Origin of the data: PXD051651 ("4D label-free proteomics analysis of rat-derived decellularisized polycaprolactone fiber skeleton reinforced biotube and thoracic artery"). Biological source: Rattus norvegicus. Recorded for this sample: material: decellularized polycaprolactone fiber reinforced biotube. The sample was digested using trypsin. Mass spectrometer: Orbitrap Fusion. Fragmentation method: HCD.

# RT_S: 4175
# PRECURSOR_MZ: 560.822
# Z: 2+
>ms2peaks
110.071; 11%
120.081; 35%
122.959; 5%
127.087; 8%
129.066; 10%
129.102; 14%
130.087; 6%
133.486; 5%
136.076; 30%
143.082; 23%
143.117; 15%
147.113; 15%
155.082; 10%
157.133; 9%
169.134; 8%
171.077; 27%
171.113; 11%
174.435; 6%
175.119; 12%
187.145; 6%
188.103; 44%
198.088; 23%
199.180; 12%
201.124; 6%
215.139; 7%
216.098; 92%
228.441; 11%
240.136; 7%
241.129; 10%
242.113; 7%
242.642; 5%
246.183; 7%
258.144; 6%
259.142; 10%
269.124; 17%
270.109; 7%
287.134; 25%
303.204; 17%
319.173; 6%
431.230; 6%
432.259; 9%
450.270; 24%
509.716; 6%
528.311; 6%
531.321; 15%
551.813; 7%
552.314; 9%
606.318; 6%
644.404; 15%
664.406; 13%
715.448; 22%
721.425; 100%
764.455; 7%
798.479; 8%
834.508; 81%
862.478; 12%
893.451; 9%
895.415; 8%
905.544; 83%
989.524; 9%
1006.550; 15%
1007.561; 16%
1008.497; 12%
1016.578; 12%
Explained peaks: 147.113 -> y1+ | 246.183 -> y2+ | 303.204 -> y3+ | 450.270 -> y4+ | 664.406 -> y6+ | 721.425 -> y7+ | 834.508 -> y8+ | 905.544 -> y9+ | 216.098 -> b2+ | 287.134 -> b3+ | 129.102 -> y1-H2O+ | 130.087 -> y1-NH3+ | 432.259 -> y4-H2O+ | 198.088 -> b2-H2O+ | 269.124 -> b3-H2O+ | 270.109 -> b3-NH3+ | 188.103 -> a2+ | 259.142 -> a3+ | 551.813 -> precursor-H2O++ | 552.314 -> precursor-NH3++ | 143.117 -> int(LG-CO) | 171.113 -> int(LG) | 187.145 -> int(TI-CO) | 215.139 -> int(TI) | 120.081 -> immonium F
ID: NTALGTIFGVK
Confidence: 99%
Runners-up: -
Modifications: none
Formula: C51H85N13O15
Calculated mass: 1119.6288 Da
Share of listed intensity explained: 62%
Neutral mass: 1119.629 Da
Peptide ends: one end was not made by the enzyme
Residues the ladder does not order: N1-T2, T6-I7